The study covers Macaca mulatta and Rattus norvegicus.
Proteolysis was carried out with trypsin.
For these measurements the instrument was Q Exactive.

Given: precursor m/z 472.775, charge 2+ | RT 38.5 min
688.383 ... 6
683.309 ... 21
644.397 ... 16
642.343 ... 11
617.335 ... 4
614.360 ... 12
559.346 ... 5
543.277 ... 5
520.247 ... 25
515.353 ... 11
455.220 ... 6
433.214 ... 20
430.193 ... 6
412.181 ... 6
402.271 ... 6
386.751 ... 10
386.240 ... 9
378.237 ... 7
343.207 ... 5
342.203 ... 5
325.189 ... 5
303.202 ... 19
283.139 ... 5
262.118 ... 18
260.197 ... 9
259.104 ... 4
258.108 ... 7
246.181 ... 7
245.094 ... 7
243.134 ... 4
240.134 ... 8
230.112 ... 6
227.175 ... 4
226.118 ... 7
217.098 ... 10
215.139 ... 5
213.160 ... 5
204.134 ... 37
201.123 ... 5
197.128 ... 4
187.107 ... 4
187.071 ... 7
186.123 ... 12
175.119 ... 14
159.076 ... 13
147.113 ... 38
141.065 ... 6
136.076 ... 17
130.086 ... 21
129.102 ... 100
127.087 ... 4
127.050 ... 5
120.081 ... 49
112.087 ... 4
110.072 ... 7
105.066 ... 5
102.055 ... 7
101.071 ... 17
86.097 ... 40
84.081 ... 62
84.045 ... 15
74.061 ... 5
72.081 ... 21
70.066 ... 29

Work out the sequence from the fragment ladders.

Precursor: m/z 472.775; charge: 2+; neutral mass: 943.535 Da.

y ions, from the C-terminus, starting at water plus a proton (19.018):
y1 147.113: +128.095 = K
y2 204.134: +57.021 = G
y3 303.202: +99.068 = V
y4 402.271: +99.069 = V
y5 515.353: +113.082 = L/I
y6 644.397: +129.044 = E
From the last y ion up to MH+: 300.15 = a stretch of undetermined residues

b series read N-terminus first; origin at a proton (1.007):
b(n) 430.193: +429.186 = a stretch of undetermined residues
b(n) 543.277: +113.084 = L/I
b(n) 642.343: +99.066 = V
The whole peptide (MH+ - H2O) lies 284.19 above the last b ion, matching perhaps K + R (order unknown)

These singly charged ions give only part of the sequence: [300.15 Da]ELVVGK. Read L as L or I.

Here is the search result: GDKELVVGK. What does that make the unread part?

GDK weighs 300.143, for the gap of 300.15.
Peptide mass: 943.534 Da (calculated).

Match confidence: 0.99
Fragment assignments: y1-H2O = 129.102; imm(K-NH3) = 84.081; imm(L/I) = 86.097; y1 = 147.113; y2 = 204.134; imm(V) = 72.081; y1-NH3 = 130.086; y3 = 303.202; y6 = 644.397; imm(E-H2O) = 84.045; y2-H2O = 186.123; b6 = 642.343; y5 = 515.353; y7++ = 386.751; imm(E) = 102.055; y7-NH3++ = 378.237; b4 = 430.193; y4 = 402.271; b4-H2O = 412.181; b3-H2O = 283.139; ELV internal = 342.203; b5 = 543.277; y2-NH3 = 187.107